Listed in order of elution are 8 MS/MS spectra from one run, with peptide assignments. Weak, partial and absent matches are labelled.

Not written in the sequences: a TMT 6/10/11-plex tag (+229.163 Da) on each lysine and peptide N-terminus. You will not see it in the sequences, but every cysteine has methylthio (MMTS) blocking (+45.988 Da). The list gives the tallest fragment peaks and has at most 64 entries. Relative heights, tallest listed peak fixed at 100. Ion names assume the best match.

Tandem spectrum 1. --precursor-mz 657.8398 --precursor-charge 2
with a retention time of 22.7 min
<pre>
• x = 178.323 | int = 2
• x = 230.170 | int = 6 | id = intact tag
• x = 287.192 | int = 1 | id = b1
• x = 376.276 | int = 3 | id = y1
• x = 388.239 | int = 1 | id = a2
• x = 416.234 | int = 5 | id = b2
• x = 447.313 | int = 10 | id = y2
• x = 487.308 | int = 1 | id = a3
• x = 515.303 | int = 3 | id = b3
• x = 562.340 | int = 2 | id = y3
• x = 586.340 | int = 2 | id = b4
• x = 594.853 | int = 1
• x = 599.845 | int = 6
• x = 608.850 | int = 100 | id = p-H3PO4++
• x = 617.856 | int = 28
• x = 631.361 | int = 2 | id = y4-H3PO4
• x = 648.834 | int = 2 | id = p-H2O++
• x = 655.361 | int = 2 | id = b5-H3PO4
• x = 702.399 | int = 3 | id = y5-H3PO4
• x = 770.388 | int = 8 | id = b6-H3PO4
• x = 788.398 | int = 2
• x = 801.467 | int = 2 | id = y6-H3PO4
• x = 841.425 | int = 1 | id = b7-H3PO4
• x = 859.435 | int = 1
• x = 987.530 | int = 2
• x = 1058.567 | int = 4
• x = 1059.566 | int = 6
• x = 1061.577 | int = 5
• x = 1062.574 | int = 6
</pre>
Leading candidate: GEVAS[+79.9663]DAK
Assignment confidence: 99%
Lower-ranked matches: none in contention
Modifications: phosphorylation on S5
Monoisotopic mass: 1313.6634 Da
Order taken from the database: none

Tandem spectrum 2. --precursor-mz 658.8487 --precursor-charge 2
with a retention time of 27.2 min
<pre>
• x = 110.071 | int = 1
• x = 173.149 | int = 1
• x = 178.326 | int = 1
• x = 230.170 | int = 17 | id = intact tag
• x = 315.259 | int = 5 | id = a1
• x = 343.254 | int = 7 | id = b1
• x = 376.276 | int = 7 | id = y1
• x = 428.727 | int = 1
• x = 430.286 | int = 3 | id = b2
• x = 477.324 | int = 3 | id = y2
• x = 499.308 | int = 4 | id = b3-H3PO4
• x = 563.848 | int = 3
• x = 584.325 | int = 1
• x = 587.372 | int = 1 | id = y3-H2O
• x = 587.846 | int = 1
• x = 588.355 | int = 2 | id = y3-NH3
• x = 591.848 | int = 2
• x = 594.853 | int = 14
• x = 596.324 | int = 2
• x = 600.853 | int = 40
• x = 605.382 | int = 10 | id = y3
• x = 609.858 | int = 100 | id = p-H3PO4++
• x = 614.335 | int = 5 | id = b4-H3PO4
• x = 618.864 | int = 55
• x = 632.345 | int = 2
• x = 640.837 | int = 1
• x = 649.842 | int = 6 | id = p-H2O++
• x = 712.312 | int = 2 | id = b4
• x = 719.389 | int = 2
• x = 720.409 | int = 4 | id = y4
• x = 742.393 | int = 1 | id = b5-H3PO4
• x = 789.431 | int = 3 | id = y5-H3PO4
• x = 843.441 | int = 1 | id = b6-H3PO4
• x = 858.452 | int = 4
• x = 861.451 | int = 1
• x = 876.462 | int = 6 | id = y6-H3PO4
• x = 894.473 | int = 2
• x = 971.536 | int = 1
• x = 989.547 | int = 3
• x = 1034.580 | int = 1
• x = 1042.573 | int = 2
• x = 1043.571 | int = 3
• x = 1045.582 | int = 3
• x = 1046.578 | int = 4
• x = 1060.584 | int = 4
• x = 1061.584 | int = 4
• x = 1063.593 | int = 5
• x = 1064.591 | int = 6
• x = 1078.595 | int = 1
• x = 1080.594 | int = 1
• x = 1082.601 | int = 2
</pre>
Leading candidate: LSS[+79.9663]DQTK
Assignment confidence: 98%
Lower-ranked matches: none in contention
Modifications: phosphorylation on S3
Monoisotopic mass: 1315.6790 Da
Order taken from the database: none

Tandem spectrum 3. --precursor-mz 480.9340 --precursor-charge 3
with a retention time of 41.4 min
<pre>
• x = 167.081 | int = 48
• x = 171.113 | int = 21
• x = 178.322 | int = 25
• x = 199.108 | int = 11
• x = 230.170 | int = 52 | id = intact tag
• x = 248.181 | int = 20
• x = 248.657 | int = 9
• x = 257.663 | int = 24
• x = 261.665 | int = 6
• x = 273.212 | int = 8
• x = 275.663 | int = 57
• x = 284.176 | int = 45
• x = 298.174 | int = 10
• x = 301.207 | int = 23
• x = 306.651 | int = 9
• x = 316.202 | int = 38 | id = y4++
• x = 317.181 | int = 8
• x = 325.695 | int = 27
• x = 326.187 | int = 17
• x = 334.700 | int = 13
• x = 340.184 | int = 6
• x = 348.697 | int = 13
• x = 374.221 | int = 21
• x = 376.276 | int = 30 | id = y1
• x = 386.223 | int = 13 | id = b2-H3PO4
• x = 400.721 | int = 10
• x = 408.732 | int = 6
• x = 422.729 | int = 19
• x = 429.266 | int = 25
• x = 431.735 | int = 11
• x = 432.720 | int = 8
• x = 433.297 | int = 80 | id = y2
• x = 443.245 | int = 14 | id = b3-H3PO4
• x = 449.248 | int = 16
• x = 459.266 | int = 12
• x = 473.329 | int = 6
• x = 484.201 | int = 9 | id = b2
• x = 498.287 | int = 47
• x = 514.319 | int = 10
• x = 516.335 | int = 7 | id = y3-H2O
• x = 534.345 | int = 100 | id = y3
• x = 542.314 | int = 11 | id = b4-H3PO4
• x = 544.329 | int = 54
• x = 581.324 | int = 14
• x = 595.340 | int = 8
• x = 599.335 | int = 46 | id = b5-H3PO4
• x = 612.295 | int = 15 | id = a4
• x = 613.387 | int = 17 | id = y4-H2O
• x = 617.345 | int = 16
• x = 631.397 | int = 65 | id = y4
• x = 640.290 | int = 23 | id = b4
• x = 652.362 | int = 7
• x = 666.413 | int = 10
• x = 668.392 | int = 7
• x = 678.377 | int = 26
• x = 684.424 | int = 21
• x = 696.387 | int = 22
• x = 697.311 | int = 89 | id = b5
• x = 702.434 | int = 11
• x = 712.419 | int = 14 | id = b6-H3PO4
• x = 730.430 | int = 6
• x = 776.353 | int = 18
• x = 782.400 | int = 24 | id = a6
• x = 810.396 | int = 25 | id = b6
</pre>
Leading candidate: SS[+79.9663]GVGLPTGK
Assignment confidence: 65%
Lower-ranked matches: S[+79.9663]SGVGLPTGK (35%)

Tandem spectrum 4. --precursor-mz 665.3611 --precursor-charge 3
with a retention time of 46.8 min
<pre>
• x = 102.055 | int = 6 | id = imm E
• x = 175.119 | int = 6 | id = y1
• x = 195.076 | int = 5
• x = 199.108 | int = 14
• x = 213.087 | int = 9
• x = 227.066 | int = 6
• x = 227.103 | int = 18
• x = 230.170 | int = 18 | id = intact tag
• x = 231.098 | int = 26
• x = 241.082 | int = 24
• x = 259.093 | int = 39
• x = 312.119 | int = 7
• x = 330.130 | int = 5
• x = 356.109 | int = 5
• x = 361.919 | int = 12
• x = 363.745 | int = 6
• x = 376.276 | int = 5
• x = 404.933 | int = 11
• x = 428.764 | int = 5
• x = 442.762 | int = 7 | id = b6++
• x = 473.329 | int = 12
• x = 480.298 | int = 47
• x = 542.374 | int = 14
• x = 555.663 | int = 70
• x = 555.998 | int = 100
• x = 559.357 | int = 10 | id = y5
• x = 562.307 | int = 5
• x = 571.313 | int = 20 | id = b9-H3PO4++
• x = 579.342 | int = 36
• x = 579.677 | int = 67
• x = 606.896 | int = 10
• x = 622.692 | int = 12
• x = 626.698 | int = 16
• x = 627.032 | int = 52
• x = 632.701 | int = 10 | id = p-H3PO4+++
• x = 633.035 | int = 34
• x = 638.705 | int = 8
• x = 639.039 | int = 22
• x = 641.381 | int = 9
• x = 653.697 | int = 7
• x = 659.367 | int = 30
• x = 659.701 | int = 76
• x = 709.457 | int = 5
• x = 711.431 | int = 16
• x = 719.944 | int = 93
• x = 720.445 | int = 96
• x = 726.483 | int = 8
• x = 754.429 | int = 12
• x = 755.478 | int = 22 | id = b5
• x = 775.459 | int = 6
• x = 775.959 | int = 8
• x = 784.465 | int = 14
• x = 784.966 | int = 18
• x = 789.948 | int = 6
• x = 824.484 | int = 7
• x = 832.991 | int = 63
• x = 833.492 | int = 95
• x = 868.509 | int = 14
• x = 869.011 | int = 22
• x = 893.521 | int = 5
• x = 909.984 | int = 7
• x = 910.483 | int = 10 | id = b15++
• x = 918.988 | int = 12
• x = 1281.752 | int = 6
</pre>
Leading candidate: RQGLAETSS[+79.9663]PVAISLR
Assignment confidence: 60%
Lower-ranked matches: RQGLAET[+79.9663]SSPVAISLR (15%); RQGLAETS[+79.9663]SPVAISLR (15%)

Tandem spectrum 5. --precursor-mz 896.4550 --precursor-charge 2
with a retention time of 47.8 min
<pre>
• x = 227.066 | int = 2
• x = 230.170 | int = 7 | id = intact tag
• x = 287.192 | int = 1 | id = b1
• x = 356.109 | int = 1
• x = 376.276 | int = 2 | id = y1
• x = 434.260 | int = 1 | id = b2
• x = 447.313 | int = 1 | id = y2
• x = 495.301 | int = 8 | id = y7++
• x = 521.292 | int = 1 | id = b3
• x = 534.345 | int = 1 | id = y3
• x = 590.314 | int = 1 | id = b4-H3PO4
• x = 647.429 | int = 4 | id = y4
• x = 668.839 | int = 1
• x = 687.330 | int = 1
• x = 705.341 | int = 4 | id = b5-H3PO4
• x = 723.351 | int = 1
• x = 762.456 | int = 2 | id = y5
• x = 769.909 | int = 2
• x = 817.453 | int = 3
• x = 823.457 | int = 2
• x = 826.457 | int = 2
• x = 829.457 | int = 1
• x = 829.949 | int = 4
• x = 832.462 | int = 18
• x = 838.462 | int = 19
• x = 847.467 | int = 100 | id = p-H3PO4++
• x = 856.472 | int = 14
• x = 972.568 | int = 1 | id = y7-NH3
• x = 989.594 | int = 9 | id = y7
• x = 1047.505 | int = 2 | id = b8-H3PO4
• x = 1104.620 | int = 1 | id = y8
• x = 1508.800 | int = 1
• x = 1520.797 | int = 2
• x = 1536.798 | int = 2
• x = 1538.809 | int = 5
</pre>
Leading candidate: GFSS[+79.9663]DARDLSAK
Assignment confidence: 95%
Lower-ranked matches: none in contention
Modifications: phosphorylation on S4
Monoisotopic mass: 1790.8970 Da
Order taken from the database: A6-R7

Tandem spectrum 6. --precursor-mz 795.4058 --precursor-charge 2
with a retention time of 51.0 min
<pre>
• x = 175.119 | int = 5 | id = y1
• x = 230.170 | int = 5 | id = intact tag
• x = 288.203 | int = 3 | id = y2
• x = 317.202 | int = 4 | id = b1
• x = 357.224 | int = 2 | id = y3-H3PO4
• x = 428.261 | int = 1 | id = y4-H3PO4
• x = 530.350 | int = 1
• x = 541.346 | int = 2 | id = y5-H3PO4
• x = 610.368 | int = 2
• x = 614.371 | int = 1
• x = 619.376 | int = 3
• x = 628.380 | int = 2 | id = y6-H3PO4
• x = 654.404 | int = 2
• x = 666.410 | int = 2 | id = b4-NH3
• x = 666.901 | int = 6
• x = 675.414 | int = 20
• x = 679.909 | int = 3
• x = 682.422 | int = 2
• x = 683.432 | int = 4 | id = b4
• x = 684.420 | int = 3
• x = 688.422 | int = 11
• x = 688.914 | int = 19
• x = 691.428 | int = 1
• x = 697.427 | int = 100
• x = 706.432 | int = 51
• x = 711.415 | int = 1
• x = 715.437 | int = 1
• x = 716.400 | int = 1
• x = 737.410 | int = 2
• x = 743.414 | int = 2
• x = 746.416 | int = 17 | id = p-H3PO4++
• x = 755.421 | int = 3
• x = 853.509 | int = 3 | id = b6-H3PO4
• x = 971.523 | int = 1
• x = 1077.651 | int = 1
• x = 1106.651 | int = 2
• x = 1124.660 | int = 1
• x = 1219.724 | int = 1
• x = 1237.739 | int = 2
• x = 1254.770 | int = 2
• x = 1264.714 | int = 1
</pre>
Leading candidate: SPLRT[+79.9663]SLAS[+79.9663]LR
Assignment confidence: 75%
Lower-ranked matches: SPLRTS[+79.9663]LAS[+79.9663]LR (10%)

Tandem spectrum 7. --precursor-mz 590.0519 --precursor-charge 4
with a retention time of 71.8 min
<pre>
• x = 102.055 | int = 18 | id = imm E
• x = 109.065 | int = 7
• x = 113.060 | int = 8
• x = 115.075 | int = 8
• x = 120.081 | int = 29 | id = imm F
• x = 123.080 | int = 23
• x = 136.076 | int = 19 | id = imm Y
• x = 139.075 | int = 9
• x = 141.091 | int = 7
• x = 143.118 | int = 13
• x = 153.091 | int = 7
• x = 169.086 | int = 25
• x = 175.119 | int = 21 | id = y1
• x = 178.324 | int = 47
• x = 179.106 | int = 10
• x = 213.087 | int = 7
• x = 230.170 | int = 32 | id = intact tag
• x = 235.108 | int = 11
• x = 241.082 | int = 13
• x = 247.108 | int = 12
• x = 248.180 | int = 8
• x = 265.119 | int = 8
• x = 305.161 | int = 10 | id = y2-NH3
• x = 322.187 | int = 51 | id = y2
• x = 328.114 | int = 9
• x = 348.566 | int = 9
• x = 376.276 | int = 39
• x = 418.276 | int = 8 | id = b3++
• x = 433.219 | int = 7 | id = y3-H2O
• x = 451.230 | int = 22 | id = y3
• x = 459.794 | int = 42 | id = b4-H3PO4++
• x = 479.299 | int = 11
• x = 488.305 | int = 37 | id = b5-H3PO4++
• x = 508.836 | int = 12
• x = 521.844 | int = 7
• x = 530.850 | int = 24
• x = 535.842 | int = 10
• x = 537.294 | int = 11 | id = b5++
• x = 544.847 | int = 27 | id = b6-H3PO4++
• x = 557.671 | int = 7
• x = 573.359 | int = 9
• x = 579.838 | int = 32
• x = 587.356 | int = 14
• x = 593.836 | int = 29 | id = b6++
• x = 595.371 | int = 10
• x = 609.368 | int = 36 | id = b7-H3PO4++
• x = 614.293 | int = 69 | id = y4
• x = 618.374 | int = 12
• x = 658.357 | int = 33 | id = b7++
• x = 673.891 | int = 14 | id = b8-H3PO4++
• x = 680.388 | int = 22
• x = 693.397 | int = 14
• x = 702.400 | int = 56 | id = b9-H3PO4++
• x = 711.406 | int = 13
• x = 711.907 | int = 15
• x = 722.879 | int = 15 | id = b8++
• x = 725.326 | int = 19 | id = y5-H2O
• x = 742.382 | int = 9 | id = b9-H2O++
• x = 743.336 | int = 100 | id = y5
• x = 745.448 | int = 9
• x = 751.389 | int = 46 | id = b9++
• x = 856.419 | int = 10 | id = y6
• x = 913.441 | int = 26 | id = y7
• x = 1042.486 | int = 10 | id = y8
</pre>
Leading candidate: FKTT[+79.9663]GLEEGIEYEFR
Assignment confidence: 85%
Lower-ranked matches: FKT[+79.9663]TGLEEGIEYEFR (15%)
Modifications: phosphorylation on T4
Monoisotopic mass: 2356.1758 Da
Order taken from the database: F1-T3, T4-G5

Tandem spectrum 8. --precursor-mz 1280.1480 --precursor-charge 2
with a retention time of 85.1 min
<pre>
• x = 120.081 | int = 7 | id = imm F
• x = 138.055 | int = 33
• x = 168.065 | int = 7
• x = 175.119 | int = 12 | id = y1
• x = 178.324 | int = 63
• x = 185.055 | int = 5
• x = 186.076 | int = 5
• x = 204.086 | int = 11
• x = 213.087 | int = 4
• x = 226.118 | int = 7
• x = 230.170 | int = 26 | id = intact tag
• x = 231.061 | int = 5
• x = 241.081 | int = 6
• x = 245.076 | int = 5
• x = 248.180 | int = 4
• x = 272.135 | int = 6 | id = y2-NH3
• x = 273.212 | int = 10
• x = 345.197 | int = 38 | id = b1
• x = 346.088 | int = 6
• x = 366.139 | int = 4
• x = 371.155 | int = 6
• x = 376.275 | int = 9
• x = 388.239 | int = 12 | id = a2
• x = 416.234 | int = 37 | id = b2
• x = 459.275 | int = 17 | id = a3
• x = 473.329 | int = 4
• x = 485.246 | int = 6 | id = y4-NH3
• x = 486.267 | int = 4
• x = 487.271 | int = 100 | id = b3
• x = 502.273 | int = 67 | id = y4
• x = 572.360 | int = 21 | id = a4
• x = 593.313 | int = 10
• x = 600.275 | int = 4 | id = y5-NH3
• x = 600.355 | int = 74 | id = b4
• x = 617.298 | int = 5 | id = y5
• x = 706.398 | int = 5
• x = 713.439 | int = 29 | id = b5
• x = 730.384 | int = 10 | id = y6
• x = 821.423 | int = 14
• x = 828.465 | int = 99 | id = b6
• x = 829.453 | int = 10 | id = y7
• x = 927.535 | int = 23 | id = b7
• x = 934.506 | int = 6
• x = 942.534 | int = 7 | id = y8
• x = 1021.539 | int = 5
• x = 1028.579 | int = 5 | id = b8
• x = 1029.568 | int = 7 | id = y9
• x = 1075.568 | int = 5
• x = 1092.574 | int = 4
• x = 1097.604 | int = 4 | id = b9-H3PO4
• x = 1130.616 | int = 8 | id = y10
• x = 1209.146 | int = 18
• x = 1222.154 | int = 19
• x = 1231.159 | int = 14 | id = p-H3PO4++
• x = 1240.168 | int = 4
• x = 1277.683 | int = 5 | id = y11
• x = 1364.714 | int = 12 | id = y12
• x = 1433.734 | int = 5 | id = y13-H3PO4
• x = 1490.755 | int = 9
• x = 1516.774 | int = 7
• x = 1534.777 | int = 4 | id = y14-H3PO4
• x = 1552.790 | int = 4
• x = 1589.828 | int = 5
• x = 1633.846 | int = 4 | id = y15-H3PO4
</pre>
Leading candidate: DAAIIDVTS[+79.9663]SFTSLVLDNVNR
Assignment confidence: 95%
Lower-ranked matches: none in contention
Modifications: phosphorylation on S9
Monoisotopic mass: 2558.2832 Da
Order taken from the database: N18-N20

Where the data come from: The sample is from Mus musculus. The sample was digested using trypsin. Acquisition was done on Orbitrap Fusion Lumos.